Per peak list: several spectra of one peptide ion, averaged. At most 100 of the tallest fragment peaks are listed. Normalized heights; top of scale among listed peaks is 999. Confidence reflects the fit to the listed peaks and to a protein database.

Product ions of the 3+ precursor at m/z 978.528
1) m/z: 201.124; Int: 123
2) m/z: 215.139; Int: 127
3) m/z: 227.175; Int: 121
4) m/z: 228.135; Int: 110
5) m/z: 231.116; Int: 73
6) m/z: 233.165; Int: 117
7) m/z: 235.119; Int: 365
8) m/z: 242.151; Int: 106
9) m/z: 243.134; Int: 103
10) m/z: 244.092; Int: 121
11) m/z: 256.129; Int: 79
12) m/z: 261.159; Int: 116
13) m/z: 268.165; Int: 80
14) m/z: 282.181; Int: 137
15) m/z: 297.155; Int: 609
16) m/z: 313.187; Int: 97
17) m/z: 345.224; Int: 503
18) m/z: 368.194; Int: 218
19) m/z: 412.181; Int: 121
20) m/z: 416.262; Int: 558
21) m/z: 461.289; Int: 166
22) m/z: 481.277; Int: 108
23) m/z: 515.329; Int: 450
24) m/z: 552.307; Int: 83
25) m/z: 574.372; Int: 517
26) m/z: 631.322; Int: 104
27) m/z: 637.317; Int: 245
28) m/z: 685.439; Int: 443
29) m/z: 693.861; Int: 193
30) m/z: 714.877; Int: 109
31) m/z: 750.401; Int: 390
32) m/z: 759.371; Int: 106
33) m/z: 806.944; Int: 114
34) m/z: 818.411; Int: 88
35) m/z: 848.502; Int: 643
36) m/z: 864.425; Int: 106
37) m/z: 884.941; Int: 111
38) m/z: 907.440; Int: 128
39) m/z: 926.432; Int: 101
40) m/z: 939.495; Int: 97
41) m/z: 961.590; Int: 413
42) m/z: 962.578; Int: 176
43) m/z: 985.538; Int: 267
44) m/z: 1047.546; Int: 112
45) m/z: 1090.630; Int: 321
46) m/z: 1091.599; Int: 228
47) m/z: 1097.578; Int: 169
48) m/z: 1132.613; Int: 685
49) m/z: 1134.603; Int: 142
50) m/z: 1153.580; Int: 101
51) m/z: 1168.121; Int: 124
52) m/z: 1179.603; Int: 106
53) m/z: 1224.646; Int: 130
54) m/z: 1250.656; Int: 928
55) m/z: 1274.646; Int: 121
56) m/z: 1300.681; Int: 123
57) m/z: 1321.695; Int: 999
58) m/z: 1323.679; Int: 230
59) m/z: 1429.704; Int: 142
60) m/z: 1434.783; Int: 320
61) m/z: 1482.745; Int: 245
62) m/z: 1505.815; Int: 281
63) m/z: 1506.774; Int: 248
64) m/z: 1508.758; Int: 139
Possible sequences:
* LLPHIPADQFPAQALAC[+57.0215]ELYK[+42.0106]VAGIR [99%]
PTMs: carbamidomethylation on C17 and acetylation on K21
Formula: C135H213N35O36S
Calculated mass: 2932.5633 Da
Cleavages seen: 18 of 25
Protein: Tryptophanase (tnaA, P0A853)
Residues: 367-392
Order not fixed by the main ion series: P3-H4, P6-Q9, P11-A12, I25-R26
Fragment annotation: 215.139 int. EL-CO, 227.175 b(2), 228.135 int. VAG, 235.119 int. PH, 242.151 int. AGI, 243.134 int. EL, 244.092 int. DQ, 282.181 int. IPA, 297.155 int. PAQ, 313.187 int. QAL, 345.224 y(3), 368.194 int. PAQA, 412.181 int. PADQ, 416.262 y(4), 461.289 b(4), 481.277 int. PAQAL, 515.329 y(5), 552.307 int. PAQALA, 574.372 b(5), 631.322 int. PHIPAD, 685.439 y(6), 714.877 b(13)++, 750.401 b(14)++, 806.944 b(15)++, 848.502 y(7), 961.590 y(8), 962.578 y(8) iso1, 985.538 b(9), 1090.630 y(9), 1132.613 b(10), 1250.656 y(10), 1300.681 b(12), 1321.695 y(11), 1323.679 b(24)++, 1434.783 y(12), 1482.745 b(14)-NH3, 1505.815 y(13)

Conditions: The sample comes from Escherichia coli. Fragmentation = HCD.